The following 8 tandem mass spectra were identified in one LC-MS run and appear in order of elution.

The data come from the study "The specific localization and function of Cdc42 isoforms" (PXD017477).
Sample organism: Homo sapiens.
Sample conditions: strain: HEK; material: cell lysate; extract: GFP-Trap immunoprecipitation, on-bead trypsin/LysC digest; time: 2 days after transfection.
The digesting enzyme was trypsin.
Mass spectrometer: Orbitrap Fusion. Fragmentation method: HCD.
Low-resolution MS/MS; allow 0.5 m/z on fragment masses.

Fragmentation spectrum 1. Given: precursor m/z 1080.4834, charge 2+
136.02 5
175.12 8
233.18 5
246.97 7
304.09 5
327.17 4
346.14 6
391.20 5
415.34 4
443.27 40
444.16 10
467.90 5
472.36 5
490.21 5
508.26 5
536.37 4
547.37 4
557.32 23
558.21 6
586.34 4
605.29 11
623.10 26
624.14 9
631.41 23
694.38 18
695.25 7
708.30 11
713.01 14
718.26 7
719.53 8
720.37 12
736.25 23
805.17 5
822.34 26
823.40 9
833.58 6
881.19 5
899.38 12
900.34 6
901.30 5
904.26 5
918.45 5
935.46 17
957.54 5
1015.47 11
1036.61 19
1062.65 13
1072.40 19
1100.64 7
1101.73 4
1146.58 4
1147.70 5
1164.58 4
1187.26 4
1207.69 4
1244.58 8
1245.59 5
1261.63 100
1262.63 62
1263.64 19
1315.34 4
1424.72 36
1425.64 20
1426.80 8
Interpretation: DMGSCEIYPQTIQHNPNGR
P(correct): 0.90
Alternatives: n/a
From protein: Coatomer subunit beta' (COPB2, P35606)
Residues: 347-365
Precursor neutral mass: 2158.952 Da
Peak assignments: immonium Y (136.02), y1 (175.12), b2 (246.97), b3 (304.09), y3 (346.14), b4 (391.20), y4 (443.27), y4 13C (444.16), y5 (557.32), y5 13C (558.21), b6-18 (605.29), b6 (623.10), b6 13C (624.14), y11^2 (631.41), y6 (694.38), y6 13C (695.25), a7 (708.30), y12^2 (713.01), b7-18 (718.26), b7 (736.25), y7 (822.34), y7 13C (823.40), b8-18 (881.19), b8 (899.38), b8 13C (900.34), y8-17 (918.45), y8 (935.46), y17^2 (957.54), y9 (1036.61), y10-18 (1146.58), y10-17 (1147.70), y10 (1164.58), y11-17 (1244.58), y11-17 13C (1245.59), y11 (1261.63), y11 13C (1262.63), y12 (1424.72), y12 13C (1425.64)

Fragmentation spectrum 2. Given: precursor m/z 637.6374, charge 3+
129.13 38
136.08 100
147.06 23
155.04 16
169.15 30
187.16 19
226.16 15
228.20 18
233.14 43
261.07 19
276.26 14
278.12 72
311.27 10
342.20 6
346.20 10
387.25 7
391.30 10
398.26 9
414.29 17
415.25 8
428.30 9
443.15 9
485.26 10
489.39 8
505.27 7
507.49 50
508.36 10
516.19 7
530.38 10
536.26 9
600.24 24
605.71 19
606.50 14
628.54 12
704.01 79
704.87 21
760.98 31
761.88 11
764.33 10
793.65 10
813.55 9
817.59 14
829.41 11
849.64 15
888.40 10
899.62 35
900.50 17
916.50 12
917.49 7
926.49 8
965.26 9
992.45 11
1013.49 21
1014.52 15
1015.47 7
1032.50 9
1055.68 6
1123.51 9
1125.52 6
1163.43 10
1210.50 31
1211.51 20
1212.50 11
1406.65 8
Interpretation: YNINPVSMDICKQEEK
P(correct): 0.90
Alternatives: n/a
From protein: Alpha-aminoadipic semialdehyde synthase, mitochondrial (AASS, Q9UDR5)
Residues: 524-539
Precursor neutral mass: 1909.890 Da
Peak assignments: y1-18 (129.13), immonium Y (136.08), y1 (147.06), b2-17 (261.07), y2 (276.26), b2 (278.12), y3-18 (387.25), b3 (391.30), b4 (505.27), y13^3 (507.49), y4-17 (516.19), y10^2 (605.71), y12^2 (704.01), y13^2 (760.98), y6 (764.33), y14^2 (817.59), y8 (992.45), y9 (1123.51), y10 (1210.50), y10 13C (1211.51), y12 (1406.65)

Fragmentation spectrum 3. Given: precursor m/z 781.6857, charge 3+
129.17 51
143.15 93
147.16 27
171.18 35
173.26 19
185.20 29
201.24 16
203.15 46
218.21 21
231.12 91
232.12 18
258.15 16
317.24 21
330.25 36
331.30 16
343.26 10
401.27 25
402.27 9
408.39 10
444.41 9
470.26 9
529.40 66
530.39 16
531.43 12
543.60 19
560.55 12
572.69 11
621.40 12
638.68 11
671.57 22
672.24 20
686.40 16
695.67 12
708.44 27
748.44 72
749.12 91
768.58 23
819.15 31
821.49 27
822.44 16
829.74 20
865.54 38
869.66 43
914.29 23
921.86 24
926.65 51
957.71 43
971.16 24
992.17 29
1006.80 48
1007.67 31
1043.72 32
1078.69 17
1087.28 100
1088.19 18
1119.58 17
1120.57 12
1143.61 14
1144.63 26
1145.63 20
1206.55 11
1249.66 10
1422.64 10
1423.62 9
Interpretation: GISCMNTTLSESPFKCDPDAAR
P(correct): 0.90
Alternatives: n/a
From protein: Inorganic pyrophosphatase (PPA1, Q15181)
Residues: 239-260
Precursor neutral mass: 2342.035 Da
Peak assignments: a2 (143.15), b2 (171.18), b3 (258.15), y3 (317.24), b4-18 (343.26), y5 (529.40), y5 13C (530.39), y10^2 or b11-18^2 (560.55), y14^2 (768.58), y15^2 (819.15), y16^2 (869.66), y17^2 (926.65), y18^2 (992.17), y19^2 (1043.72), y20^2 (1087.28), y10 (1119.58), y10 13C (1120.57), y21^2 (1143.61), y11 (1206.55), y13 (1422.64), y13 13C (1423.62)

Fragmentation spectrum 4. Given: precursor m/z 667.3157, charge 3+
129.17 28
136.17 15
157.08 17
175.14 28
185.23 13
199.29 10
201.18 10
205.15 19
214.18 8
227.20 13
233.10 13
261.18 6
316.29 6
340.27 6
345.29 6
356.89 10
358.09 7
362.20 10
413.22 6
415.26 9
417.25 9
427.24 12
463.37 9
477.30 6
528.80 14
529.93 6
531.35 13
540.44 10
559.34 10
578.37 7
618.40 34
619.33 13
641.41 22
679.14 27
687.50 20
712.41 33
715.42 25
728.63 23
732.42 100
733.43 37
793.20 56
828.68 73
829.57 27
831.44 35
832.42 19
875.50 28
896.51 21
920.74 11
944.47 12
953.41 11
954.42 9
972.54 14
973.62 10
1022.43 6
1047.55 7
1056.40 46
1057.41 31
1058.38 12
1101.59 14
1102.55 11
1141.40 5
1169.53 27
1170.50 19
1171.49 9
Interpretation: GYGHYFDLCLVNSNLER
P(correct): 0.90
Alternatives: n/a
From protein: MAGUK p55 subfamily member 2 (MPP2, Q14168)
Residues: 535-551
Precursor neutral mass: 1998.925 Da
Peak assignments: immonium Y (136.17), y1-18 (157.08), y1 (175.14), b4 (415.26), y3 (417.25), b8^2 (477.30), b9^2 (528.80), y4 (531.35), b5 (578.37), y5 (618.40), y5 13C (619.33), y6 (732.42), y6 13C (733.43), y13^2 (793.20), y7 (831.44), y7 13C (832.42), y8 (944.47), b8 (953.41), b8 13C (954.42), y9 (1047.55), b9 (1056.40), b9 13C (1057.41), b10 (1169.53), b10 13C (1170.50)

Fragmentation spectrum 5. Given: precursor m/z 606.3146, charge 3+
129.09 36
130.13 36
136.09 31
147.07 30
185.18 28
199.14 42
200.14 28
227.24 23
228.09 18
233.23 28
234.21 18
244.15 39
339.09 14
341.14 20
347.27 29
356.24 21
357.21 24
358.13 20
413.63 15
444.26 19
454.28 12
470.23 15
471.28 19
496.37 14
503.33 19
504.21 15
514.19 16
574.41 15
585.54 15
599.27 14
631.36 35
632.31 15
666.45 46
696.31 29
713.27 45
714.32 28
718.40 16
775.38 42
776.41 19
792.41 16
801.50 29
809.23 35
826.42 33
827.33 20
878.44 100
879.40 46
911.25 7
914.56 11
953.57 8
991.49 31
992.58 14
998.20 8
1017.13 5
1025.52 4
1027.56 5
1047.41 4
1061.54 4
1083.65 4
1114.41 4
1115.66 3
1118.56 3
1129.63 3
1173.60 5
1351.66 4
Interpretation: NENLQNLLCGSGAGVISK
P(correct): 0.90
Alternatives: n/a
From protein: Mitochondrial thiamine pyrophosphate carrier (SLC25A19, Q9HC21)
Residues: 214-231
Precursor neutral mass: 1815.922 Da
Peak assignments: y1-18 (129.09), y1 (147.07), b2 (244.15), b3-17 (341.14), y3 (347.27), b6^2 (357.21), b8^2 (470.23), b4 (471.28), y11^2 (496.37), y5 (503.33), y6 (574.41), b5 (599.27), y7 (631.36), y7 13C (632.31), b6-17 (696.31), b6 (713.27), y8 (718.40), y9 (775.38), y9 13C (776.41), b16^2 (792.41), b7 (826.42), b7 13C (827.33), y10 (878.44), y10 13C (879.40), y11 (991.49), y11 13C (992.58), b9-17 (1025.52)

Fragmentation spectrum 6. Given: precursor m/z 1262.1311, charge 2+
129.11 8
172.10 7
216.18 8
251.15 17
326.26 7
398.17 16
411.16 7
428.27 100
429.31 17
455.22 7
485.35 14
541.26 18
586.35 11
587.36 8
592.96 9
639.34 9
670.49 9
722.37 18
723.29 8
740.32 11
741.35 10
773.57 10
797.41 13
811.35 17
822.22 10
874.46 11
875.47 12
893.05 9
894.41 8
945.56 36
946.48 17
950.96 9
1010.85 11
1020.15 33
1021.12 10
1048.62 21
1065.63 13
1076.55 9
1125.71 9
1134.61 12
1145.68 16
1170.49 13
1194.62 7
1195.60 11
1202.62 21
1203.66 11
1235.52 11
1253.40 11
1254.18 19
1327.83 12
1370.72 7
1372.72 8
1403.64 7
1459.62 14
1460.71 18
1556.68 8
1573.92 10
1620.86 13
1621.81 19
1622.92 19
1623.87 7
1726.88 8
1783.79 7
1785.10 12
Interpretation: GQAGGGGPGTGPGLGEAGSLATCELPLAK
P(correct): 0.90
Alternatives: n/a
From protein: Methionine-R-sulfoxide reductase B2, mitochondrial (MSRB2, Q9Y3D2)
Residues: 23-51
Precursor neutral mass: 2522.248 Da
Peak assignments: y1-18 (129.11), b6-17 (411.16), b6 or y4 (428.27), b7 (485.35), y5 (541.26), b9 (639.34), y6 (670.49), b10-18 (722.37), b10 (740.32), y7 (773.57), b11 (797.41), y8 (874.46), b12 (894.41), y9 (945.56), y9 13C (946.48), y22^2 (1020.15), y23^2 (1048.62), y11 (1145.68), y12 (1202.62), y12 13C (1203.66), precursor-18^2 (1253.40), y15 (1459.62), a21 (1621.81), y18 (1726.88), y19 (1783.79)

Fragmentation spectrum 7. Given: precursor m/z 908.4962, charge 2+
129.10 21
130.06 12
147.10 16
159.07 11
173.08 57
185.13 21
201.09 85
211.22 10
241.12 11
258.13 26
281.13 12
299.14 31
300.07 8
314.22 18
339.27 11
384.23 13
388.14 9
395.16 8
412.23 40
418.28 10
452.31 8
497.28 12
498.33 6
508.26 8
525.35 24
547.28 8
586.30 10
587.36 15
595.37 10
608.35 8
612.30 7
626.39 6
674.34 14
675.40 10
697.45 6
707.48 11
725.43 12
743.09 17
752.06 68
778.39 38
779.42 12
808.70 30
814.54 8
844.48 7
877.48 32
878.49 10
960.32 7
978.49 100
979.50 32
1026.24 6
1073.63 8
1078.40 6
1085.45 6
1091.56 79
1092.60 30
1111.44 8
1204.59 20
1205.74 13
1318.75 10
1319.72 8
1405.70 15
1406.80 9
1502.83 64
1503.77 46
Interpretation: SILPSNLLTVCQEGTLK
P(correct): 0.90
Alternatives: n/a
From protein: Phosphatidylinositol 4-kinase alpha (PI4KA, P42356)
Residues: 236-252
Precursor neutral mass: 1814.978 Da
Peak assignments: y1-18 (129.10), y1 (147.10), a2 (173.08), b2 (201.09), b3 (314.22), y4 (418.28), y5 (547.28), b6-17 (595.37), b6 (612.30), y6 (675.40), a7 (697.45), b7-18 (707.48), b7 (725.43), y14-18^2 (743.09), y14^2 (752.06), y7 (778.39), y7 13C (779.42), y15^2 (808.70), y8 (877.48), y8 13C (878.49), y9 (978.49), y9 13C (979.50), y10-18 (1073.63), y10 (1091.56), y10 13C (1092.60), y11 (1204.59), y11 13C (1205.74), y12 (1318.75), y12 13C (1319.72), y13 (1405.70), y13 13C (1406.80), y14 (1502.83), y14 13C (1503.77)

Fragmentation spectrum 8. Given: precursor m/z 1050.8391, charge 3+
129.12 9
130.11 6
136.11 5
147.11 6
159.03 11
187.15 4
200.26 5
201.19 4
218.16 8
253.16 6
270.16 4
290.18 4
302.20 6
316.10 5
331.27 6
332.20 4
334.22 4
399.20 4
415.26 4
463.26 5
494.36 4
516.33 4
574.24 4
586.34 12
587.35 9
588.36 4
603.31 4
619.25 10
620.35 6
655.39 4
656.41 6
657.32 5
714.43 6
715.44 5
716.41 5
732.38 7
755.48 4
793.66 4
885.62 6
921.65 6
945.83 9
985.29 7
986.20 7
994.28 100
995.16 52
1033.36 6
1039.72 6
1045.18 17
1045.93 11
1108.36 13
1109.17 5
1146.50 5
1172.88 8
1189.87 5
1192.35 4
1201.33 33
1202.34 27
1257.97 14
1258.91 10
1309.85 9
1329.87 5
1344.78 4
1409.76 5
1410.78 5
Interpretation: WM[+15.9949]EACLGEDLPPTTELEEGLRNGVYLAK
P(correct): 0.90
Alternatives: n/a
From protein: Ras GTPase-activating-like protein IQGAP1 (IQGAP1, P46940)
Residues: 53-80
Precursor neutral mass: 3149.495 Da
Peak assignments: y1-18 (129.12), immonium Y (136.11), y1 (147.11), immonium W (159.03), y2 (218.16), b2-18 (316.10), y3 (331.27), b2 (334.22), b3 (463.26), y4 (494.36), b5-18 (619.25), b6-18 (732.38), y17^2 (945.83), y18^2 (994.28), b9-18 (1033.36), precursor-18^3 (1045.18), y20^2 (1108.36), b10-18 (1146.50), y21^2 (1172.88), y22^2 (1201.33), y23^2 (1257.97), y25^2 (1344.78)